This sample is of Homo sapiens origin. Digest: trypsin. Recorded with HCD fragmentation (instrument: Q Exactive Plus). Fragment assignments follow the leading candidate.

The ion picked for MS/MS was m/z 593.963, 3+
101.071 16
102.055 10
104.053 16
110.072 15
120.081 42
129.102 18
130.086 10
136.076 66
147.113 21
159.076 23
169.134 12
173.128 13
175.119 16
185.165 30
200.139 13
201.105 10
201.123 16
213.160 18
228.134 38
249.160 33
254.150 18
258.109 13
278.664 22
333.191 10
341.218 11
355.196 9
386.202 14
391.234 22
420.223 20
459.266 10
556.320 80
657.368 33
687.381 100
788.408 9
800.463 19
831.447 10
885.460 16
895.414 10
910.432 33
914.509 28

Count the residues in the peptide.
Residue count: 15.

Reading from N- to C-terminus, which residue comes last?
Arginine (R)

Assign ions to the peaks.
imm. Q: 101.071
imm. E: 102.055
imm. M: 104.053
imm. F: 120.081
imm. Y: 136.076
y1: 175.119
a2: 185.165
int VQ-CO: 200.139
b2: 213.160
int VQ: 228.134
int QE: 258.109
y5^2: 278.664
b3: 341.218
y4: 459.266
y5: 556.320
y6: 657.368
y7: 788.408
y8: 885.460
b7: 895.414

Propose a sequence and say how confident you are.
IVQEFYDPMTPVNAR - 0.99

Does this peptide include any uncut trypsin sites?
Zero missed sites.

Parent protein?
Claudin-1 (CLDN1, O95832), residues 144 to 158.

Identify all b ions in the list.
b2, b3 and b7.